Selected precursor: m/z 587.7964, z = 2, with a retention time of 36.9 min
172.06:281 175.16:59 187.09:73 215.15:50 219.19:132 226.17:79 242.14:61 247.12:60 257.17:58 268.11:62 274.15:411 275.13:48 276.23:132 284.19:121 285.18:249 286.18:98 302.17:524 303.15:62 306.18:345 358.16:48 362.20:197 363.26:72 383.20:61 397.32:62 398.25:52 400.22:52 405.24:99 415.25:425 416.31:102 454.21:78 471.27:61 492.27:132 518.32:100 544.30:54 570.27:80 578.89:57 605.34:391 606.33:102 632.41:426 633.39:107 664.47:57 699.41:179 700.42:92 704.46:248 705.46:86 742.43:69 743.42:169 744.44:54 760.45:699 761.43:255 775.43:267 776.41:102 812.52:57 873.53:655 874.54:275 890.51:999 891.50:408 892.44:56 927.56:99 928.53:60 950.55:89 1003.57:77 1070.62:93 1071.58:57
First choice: NGIDAVLADMR, 98%
Mods: none | Elemental formula: C48H83N15O17S | Bonds covered: 8 of 10 | Measured neutral mass: 1173.578 Da
Peak annotations: b2 (172.06), y1 (175.16), a3 (257.17), b3-NH3 (268.11), b3 (285.18), y2 (306.18), b4-NH3 (383.20), b4 (400.22), b5-NH3 (454.21), b5 (471.27), y4 (492.27), b6 (570.27), p-H2O++ (578.89), y5 (605.34), y5 isotope (606.33), y6 (704.46), y6 isotope (705.46), y7 (775.43), y7 isotope (776.41), y8 (890.51), y8 isotope (891.50), y9 (1003.57)

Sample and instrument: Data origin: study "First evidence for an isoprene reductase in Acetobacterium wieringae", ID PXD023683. The enzyme used for digestion was trypsin. Instrument = Orbitrap Fusion Lumos; fragmentation = HCD. Low-resolution MS/MS; allow 0.5 m/z on fragment masses.